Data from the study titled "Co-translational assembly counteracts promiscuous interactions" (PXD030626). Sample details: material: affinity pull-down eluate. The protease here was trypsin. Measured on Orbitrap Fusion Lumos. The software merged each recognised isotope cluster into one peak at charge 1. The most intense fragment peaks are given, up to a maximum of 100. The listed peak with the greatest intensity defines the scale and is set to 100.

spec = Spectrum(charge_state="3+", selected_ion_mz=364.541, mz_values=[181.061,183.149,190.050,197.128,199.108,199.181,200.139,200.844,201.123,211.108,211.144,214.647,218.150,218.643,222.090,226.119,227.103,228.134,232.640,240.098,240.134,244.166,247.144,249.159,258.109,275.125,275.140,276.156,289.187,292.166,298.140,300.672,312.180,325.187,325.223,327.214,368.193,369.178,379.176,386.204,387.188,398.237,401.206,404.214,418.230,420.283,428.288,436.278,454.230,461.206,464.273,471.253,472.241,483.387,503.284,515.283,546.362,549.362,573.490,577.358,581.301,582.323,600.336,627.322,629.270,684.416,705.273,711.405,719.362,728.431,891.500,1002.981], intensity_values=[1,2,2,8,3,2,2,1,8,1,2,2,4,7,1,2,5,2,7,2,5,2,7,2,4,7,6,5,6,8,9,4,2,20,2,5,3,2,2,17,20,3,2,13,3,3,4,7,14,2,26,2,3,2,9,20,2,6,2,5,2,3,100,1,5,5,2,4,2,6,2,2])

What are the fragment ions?
276.156 = y(2) +EK, 404.214 = y(3) +Q, 503.284 = y(4) +V, 600.336 = y(5) +P, 300.672 = y(5) 2+, 728.431 = y(6) +K, 891.500 = y(7) +Y, 201.123 = b(2) +SI, 386.204 = y(3)-H2O, 387.188 = y(3)-NH3, 582.323 = y(5)-H2O, 711.405 = y(6)-NH3, 197.128 = PV internal, 200.139 = VQ-CO internal, 228.134 = VQ internal, 240.098 = QE-H2O internal, 258.109 = QE internal, 292.166 = YK internal, 325.187 = PVQ internal, 325.223 = KPV internal, 454.230 = PVQE internal

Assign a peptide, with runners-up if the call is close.
SIYKPVQEK
Estimated confidence: almost certain